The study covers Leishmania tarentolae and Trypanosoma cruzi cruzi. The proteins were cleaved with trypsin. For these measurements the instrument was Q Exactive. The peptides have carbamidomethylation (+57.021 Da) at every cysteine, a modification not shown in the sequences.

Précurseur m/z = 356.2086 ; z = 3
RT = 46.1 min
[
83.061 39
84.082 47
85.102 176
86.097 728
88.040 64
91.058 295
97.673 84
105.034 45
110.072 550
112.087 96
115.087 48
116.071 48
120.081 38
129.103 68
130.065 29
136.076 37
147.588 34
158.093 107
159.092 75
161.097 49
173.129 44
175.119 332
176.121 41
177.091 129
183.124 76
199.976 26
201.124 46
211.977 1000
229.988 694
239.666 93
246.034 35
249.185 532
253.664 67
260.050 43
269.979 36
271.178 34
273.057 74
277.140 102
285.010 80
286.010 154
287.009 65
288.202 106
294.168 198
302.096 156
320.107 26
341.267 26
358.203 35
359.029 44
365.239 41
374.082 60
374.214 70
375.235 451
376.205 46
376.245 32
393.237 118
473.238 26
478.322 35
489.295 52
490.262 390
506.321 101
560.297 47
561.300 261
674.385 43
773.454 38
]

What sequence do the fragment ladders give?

The precursor at m/z 356.2086, charge 3+, has a neutral mass of 1065.604 Da.

y fragments, read from the C-terminus, starting with one water and one proton (19.018):
y1 175.119: +156.101 = R
y2 288.202: +113.083 = L/I
y3 375.235: +87.033 = S
y4 490.262: +115.027 = D
y5 561.300: +71.038 = A
y6 674.385: +113.085 = L/I
y7 773.454: +99.069 = V
From the last y ion up to MH+: 293.16 = a gap that may be H + R (this step gives no order)

The b ions, taken from the N-terminus, build up from a proton (1.007):
b2 294.168: +293.161 = a gap that may be H + R (this step gives no order)
b3 393.237: +99.069 = V
b4 506.321: +113.084 = L/I

Result: (293.161 Da)VLADSLR, incomplete where a mass is shown. Read L as L or I.

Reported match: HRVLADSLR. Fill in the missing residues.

Gap 293.161 -> HR (293.160)
The peptide's calculated mass is 1065.604 Da.

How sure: near certain, 99%
Peak annotations: {"imm. L/I": 86.097, "imm. D": 88.040, "imm. H": 110.072, "imm. R-17": 112.087, "b2^2": 147.588, "y1-17": 158.093, "internal SL-28": 173.129, "y1": 175.119, "y1 13C": 176.121, "internal SL": 201.124, "b4^2": 253.664, "y2-17": 271.178, "b2-17": 277.140, "y2": 288.202, "b2": 294.168, "a3": 365.239, "y3": 375.235, "b3": 393.237, "y4-17": 473.238, "b4-17": 489.295, "y4": 490.262, "b4": 506.321, "y5": 561.300, "y6": 674.385, "y7": 773.454}